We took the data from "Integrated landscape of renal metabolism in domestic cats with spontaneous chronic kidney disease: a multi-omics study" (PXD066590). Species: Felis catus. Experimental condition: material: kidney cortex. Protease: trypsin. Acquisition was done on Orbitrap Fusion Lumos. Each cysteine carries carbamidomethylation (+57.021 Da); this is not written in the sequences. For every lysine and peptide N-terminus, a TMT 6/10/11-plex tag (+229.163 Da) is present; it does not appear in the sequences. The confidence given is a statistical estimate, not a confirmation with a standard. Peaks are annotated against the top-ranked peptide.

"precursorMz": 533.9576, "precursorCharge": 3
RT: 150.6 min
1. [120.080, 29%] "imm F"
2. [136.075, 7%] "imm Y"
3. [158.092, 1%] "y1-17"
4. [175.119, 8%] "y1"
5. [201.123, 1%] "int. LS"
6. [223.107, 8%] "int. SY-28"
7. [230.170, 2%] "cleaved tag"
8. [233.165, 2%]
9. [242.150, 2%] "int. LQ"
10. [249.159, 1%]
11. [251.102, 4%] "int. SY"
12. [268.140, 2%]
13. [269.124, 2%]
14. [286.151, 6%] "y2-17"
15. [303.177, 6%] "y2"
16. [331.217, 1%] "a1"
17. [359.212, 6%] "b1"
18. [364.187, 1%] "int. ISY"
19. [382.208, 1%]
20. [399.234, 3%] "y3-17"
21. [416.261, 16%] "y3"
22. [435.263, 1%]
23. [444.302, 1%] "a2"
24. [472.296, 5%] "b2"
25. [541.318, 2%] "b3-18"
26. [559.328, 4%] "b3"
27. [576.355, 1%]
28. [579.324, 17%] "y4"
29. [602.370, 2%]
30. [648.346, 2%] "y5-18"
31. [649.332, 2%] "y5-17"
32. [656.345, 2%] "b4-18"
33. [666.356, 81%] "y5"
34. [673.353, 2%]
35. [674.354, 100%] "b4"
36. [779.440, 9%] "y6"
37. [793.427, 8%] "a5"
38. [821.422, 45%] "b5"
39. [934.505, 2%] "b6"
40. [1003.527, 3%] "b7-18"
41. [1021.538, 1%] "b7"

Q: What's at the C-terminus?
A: Arginine (R)

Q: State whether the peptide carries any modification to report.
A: Nope.

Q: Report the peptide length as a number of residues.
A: 11 residues in total.

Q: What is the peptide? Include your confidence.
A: ELSDFISYLQR
Probability: 99%

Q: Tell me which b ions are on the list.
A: b1, b2, b3, b4, b5, b6 and b7.

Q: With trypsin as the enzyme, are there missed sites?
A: No missed cleavages.